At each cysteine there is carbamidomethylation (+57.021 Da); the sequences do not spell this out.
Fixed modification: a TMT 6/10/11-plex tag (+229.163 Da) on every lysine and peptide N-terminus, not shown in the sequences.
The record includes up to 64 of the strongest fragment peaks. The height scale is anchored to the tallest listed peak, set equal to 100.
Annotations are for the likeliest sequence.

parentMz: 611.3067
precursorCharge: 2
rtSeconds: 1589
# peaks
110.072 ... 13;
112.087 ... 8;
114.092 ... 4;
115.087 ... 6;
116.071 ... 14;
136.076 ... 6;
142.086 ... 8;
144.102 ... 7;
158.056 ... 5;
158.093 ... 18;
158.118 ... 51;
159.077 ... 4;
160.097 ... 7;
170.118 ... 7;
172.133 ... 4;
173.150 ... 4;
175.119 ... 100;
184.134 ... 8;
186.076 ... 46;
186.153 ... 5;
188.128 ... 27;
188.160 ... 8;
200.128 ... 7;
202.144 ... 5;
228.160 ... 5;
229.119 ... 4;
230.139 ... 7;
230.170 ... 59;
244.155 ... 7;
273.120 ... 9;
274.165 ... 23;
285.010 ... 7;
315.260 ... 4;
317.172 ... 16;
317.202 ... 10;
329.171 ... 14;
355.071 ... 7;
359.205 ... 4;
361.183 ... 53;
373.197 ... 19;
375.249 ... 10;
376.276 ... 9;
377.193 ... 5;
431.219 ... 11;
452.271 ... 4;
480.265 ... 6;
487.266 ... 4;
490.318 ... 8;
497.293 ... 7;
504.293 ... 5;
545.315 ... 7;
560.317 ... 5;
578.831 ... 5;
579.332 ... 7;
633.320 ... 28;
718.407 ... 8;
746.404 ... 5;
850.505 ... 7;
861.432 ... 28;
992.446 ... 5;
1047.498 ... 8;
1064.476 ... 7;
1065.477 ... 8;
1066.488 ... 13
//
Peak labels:
immonium H	110.07
immonium R-17	112.09
immonium Y	136.08
y1-17	158.09
y1	175.12
tag ion	230.17
y2-17	273.12
b1	317.20
y3	361.18
b5^2+	431.22
a2	452.27
b2	480.27
b3	633.32
a4	718.41
b4	746.40
b5	861.43
b7	1047.50
Likeliest peptide: SYH(ox)IDADR (0.90)
Elemental formula: C49[13C]4H81N14[15N]O18
Theoretical neutral mass: 1220.5989 Da
Intensity explained: 45%
Bond coverage: 6 of 7
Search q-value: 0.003
From protein: AMP deaminase 1 (Ampd1, Q3V1D3)
Position in protein: 320-327
Residues whose order the peaks leave open: A6-D7

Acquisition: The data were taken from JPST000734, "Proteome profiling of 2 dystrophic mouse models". The specimen is from Mus musculus. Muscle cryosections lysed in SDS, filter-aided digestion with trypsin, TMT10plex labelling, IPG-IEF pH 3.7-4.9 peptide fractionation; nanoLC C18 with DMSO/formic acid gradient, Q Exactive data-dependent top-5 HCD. Conditions of this sample: strain: C57BL/6 background; material: tibialis anterior muscle; health: mixed: healthy and Duchenne muscular dystrophy models; multiplexed genotypes: wild type, mdx, mdx52 (3 mice each); fraction: IEF fraction 28. Digestion enzyme: trypsin. Data were collected with HCD fragmentation on Q Exactive.